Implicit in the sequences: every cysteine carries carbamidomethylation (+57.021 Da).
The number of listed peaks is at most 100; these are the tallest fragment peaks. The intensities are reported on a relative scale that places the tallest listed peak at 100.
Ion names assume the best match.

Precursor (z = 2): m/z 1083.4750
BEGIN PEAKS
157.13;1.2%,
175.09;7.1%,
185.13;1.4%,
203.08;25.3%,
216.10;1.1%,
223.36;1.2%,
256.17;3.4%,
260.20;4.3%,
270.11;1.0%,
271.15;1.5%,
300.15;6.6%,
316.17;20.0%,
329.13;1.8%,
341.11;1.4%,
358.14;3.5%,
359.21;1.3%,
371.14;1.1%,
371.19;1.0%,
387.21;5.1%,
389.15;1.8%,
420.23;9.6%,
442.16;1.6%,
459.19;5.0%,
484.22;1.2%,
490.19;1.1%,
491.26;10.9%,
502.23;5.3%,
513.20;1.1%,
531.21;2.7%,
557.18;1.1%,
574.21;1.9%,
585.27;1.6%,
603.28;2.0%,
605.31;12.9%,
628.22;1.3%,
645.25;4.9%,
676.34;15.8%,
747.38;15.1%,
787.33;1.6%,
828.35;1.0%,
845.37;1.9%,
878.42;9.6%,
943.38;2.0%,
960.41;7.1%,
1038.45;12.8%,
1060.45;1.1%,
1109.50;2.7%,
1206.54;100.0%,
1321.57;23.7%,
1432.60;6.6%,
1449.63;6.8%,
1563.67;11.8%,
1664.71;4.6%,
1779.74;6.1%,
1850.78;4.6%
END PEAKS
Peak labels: 260.20 = y2 +LK, 420.23 = y3 +C, 491.26 = y4 +A, 605.31 = y5 +N, 676.34 = y6 +A, 747.38 = y7 +A, 878.42 = y8 +M, 1038.45 = y9 +C, 1109.50 = y10 +A, 1206.54 = y11 +P, 1321.57 = y12 +D, 1449.63 = y13 +Q, 1563.67 = y14 +N, 1664.71 = y15 +T, 1779.74 = y16 +D, 1850.78 = y17 +A, 203.08 = b2 +MA, 316.17 = b3 +I, 387.21 = b4 +A, 502.23 = b5 +D, 603.28 = b6 +T, 960.41 = b9 +NQD, 1432.60 = y13-NH3, 484.22 = b5-H2O, 585.27 = b6-H2O, 828.35 = b8-NH3, 943.38 = b9-NH3, 175.09 = a2, 359.21 = a4, 157.13 = int AI-CO, 185.13 = int AI, 216.10 = int TN, 256.17 = int AIA, 300.15 = int IAD, 329.13 = int PAC, 358.14 = int NQD, 371.19 = int AIAD, 459.19 = int DTNQ, 531.21 = int PACMA
Ranked matches:
  MAIADTNQDPACMAANACLK - 99%
Chemical formula: C86H144N26O31S4 | Monoisotopic mass: 2164.9374 Da | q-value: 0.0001 | Measured neutral mass: 2164.935 Da

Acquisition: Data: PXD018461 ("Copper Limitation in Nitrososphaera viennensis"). Source species: Nitrososphaera viennensis EN76. The sample: strain: EN76; material: cells; treatment: copper limitation (TETA chelator); time: 13 days; extract: TRIzol protein extract. Proteolysis: trypsin. The spectra were recorded on Q Exactive Plus. These are deconvoluted peaks, so an ion of higher charge, the precursor included, can appear at its 1+ m/z.